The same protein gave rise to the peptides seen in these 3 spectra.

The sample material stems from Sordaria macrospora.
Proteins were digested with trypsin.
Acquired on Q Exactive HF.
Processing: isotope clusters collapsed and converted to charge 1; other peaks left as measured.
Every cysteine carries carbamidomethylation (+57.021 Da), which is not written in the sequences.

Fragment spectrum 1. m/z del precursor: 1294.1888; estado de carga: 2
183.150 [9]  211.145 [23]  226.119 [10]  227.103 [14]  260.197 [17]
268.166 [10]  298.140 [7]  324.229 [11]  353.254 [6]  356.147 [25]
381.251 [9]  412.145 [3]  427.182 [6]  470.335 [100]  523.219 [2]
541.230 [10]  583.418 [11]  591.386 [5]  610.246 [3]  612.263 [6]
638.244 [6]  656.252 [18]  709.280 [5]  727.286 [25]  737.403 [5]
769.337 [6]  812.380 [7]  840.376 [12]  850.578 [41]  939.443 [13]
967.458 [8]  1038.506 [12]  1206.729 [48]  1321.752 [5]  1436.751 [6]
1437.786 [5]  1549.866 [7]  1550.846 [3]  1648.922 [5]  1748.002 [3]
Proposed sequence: APEEGGADIVVIDDPQMPGLIPLIK (confident)
Peak labels:
m/z 260.197: y2
m/z 470.335: y4
m/z 583.418: y5
m/z 850.578: y8
m/z 1206.729: y11
m/z 1321.752: y12
m/z 1549.866: y14
m/z 1648.922: y15
m/z 1748.002: y16
m/z 298.140: b3
m/z 427.182: b4
m/z 541.230: b6
m/z 612.263: b7
m/z 727.286: b8
m/z 840.376: b9
m/z 939.443: b10
m/z 1038.506: b11
m/z 523.219: b6-H2O
m/z 709.280: b8-H2O
m/z 812.380: a9
m/z 183.150: int. IP-CO
m/z 211.145: int. IP
m/z 226.119: int. PQ
m/z 227.103: int. PE
m/z 268.166: int. PGL
m/z 324.229: int. LIP
m/z 356.147: int. PEE
m/z 381.251: int. PGLI
m/z 591.386: int. PGLIPL

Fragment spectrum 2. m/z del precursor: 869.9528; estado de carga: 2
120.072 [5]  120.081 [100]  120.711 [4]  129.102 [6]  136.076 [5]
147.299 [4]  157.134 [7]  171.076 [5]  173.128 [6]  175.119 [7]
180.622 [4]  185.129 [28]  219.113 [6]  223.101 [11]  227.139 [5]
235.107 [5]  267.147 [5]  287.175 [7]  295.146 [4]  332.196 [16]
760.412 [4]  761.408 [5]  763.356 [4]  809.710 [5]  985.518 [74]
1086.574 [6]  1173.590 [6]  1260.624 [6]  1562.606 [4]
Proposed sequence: IAFFSSTPQGGGVALMR (confident)
Peak labels:
m/z 175.119: y1
m/z 760.412: y8
m/z 985.518: y10
m/z 1086.574: y11
m/z 1173.590: y12
m/z 1260.624: y13
m/z 185.129: b2
m/z 332.196: b3
m/z 157.134: a2
m/z 219.113: int. AF
m/z 235.107: int. FS
m/z 267.147: int. FF-CO
m/z 295.146: int. FF
m/z 120.081: F immonium

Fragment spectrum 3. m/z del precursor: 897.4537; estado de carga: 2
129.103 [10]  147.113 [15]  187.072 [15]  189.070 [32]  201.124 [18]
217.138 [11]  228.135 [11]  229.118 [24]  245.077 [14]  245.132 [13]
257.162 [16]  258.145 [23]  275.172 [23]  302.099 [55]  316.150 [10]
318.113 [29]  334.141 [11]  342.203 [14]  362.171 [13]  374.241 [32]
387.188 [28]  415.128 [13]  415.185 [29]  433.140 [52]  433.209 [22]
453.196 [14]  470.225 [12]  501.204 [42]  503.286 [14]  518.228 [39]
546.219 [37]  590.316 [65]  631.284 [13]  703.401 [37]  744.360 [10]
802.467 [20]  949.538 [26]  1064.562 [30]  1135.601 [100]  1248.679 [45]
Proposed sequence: MGEDLIADFVISEVQK (confident)
Peak labels:
m/z 147.113: y1
m/z 275.172: y2
m/z 374.241: y3
m/z 503.286: y4
m/z 590.316: y5
m/z 703.401: y6
m/z 802.467: y7
m/z 949.538: y8
m/z 1064.562: y9
m/z 1135.601: y10
m/z 1248.679: y11
m/z 189.070: b2
m/z 318.113: b3
m/z 433.140: b4
m/z 546.219: b5
m/z 129.103: y1-H2O
m/z 257.162: y2-H2O
m/z 258.145: y2-NH3
m/z 415.128: b4-H2O
m/z 518.228: a5
m/z 187.072: int. GE
m/z 201.124: int. IS
m/z 228.135: int. VQ
m/z 229.118: int. DL
m/z 245.077: int. ED
m/z 302.099: int. GED
m/z 316.150: int. SEV
m/z 334.141: int. ADF
m/z 342.203: int. DLI
m/z 362.171: int. DFV
m/z 415.185: int. GEDL
m/z 433.209: int. ADFV

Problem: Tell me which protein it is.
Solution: Glycosyl transferase family 1 domain-containing protein (SMACR_05699, A0A8S8ZNX9).

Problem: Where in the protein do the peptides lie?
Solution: MGEDLIADFVISEVQK (262-277), IAFFSSTPQGGGVALMR (407-423), APEEGGADIVVIDDPQMPGLIPLIK (498-522).

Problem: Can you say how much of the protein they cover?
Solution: 58 of its 894 residues (6%).